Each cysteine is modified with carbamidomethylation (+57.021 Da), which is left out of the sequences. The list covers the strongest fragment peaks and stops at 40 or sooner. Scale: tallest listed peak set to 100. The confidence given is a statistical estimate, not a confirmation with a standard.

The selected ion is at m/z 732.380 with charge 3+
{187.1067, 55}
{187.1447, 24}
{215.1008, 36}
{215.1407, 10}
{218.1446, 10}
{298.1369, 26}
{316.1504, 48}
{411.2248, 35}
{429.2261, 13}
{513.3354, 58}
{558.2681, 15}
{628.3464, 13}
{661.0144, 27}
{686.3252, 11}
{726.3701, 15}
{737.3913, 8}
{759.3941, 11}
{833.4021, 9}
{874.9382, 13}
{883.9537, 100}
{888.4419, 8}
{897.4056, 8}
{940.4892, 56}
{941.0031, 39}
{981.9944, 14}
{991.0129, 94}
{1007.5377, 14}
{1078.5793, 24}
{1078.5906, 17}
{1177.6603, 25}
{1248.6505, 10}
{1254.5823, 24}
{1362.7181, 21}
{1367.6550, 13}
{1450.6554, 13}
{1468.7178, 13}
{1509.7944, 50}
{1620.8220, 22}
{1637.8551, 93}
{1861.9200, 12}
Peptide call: DVTLEQFNAVAHELDPVVAK (confidence 0.99)
Mods: none; Calculated mass: 2194.1270 Da; Measured neutral mass: 2194.118 Da; Order not shown by the fragments: D1-V2, H12-L14, P16-V18, A19-K20
Peak labels: 218.14 [y2], 513.34 [y5], 628.35 [y6], 1007.54 [y9], 1078.59 [y10], 1177.66 [y11], 1248.65 [y12], 1362.72 [y13], 1509.79 [y14], 1637.86 [y15], 883.95 [y16++], 940.49 [y17++], 991.01 [y18++], 661.01 [y18+++], 215.10 [b2], 316.15 [b3], 429.23 [b4], 558.27 [b5], 686.33 [b6], 833.40 [b7], 1620.82 [y15-NH3], 874.94 [y16-H2O++], 981.99 [y18-H2O++], 298.14 [b3-H2O], 411.22 [b4-H2O], 1861.92 [b17-NH3], 187.11 [a2], 726.37 [p-H2O+++], 187.14 [TL-CO internal], 215.14 [TL internal], 941.00 [y17++ M+1]

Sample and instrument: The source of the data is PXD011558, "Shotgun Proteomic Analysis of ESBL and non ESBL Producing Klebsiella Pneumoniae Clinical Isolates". Sample origin: Klebsiella pneumoniae subsp. pneumoniae KP5-1. Proteins reduced with DTT, alkylated with iodoacetamide and digested overnight with trypsin at 37°C; analysed by shotgun LC-MS/MS on a TripleTOF 5600. Protease for the digest: trypsin. Acquisition was done on TripleTOF 5600.